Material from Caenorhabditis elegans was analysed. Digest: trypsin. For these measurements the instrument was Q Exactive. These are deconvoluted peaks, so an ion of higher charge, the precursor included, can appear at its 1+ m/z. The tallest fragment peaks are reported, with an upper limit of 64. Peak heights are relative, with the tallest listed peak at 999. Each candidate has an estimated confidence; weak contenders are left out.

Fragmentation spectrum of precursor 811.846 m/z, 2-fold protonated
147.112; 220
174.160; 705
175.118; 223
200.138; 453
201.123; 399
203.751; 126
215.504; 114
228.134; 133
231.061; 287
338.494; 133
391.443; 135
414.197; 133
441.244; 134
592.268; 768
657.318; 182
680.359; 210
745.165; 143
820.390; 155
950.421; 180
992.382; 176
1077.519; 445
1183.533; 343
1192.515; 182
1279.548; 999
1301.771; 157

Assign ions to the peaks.
y1 = 147.112 | b2 = 231.061 | y5 = 657.318 | y6 = 820.390 | y9 = 1192.515 | y10 = 1279.548

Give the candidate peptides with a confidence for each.
DDISNEEYAEFYK
Match confidence: near certain, 99%

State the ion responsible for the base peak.
m/z 1279.548 is due to y10, that is, the last 10 residues (SNEEYAEFYK), charge 1+.